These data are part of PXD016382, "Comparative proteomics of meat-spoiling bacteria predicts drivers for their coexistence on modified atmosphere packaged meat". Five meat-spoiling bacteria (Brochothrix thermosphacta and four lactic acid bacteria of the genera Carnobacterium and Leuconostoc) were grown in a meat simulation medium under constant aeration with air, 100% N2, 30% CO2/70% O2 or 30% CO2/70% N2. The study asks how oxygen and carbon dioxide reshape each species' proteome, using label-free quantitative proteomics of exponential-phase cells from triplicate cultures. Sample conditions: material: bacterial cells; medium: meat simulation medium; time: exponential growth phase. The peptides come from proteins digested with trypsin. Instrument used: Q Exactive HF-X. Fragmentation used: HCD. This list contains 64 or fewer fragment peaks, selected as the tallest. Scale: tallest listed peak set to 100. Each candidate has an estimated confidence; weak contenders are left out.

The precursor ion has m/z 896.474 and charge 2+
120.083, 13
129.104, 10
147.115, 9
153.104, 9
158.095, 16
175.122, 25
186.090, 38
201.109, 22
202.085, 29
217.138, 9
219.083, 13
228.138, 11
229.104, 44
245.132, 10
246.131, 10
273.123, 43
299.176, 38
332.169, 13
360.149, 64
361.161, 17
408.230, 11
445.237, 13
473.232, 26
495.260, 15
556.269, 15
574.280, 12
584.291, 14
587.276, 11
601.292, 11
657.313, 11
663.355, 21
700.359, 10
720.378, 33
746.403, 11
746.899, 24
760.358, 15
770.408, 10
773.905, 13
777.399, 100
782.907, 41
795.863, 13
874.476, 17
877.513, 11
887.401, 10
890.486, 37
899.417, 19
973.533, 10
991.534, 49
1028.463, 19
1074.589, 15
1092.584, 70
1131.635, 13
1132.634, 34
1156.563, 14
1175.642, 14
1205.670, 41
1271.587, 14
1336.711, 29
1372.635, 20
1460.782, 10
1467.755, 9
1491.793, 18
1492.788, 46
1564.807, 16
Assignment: AGVPMMLTTLGGPASNFK (0.99)
Modifications: none; Chemical formula: C79H130N20O23S2; Calculated mass: 1790.9059 Da; Intensity explained: 45%; Measured neutral mass: 1790.933 Da
Peak annotations:
ion	m/z
immonium F	120.083
y1-H2O	129.104
y1	147.115
b3	228.138
int ASN	273.123
y3	408.230
int PMML	473.232
y4	495.260
int PMMLT	574.280
b6	587.276
y6	663.355
b7	700.359
y7	720.378
y15-H2O^2	773.905
y8	777.399
y15^2	782.907
y9	890.486
y10-H2O	973.533
y10	991.534
y11	1092.584
y12	1205.670
y13	1336.711
y14	1467.755
y15	1564.807
Further peaks fit a co-eluting peptide: M[Oxidation]ALGDLTTVTEDLQIR, 2+, precursor 896.47. Ions: y1 175.122, b2 219.083, b3 332.169, y7 874.476, y9 1074.589, y10 1175.642, y13 1460.782